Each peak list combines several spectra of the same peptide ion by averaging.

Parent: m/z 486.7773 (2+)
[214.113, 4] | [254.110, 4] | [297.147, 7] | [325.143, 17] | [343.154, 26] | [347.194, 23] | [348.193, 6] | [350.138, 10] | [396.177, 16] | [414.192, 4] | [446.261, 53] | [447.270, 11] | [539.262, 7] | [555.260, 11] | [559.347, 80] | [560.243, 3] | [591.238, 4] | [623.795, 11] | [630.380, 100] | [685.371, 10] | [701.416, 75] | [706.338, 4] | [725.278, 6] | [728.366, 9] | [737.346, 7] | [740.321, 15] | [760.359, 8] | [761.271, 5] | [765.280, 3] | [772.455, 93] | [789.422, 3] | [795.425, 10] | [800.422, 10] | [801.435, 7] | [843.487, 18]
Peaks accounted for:
m/z 214.113: int AAA
m/z 254.110: b3-H2O
m/z 325.143: b4-H2O
m/z 343.154: b4
m/z 347.194: y3
m/z 348.193: y3 isotope
m/z 396.177: b5-H2O
m/z 414.192: b5
m/z 446.261: y4
m/z 447.270: y4 isotope
m/z 559.347: y5
m/z 630.380: y6
m/z 701.416: y7
m/z 772.455: y8
m/z 843.487: y9
Potential peptides:
1. EAAAALVATR - near certain
Formula: C41H73N13O14; Theoretical neutral mass: 971.5400 Da; Bond coverage: 7 of 9; Residues whose order the peaks leave open: A8-R10

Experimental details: Origin (species): Zea mays. Fragmentation technique: CID.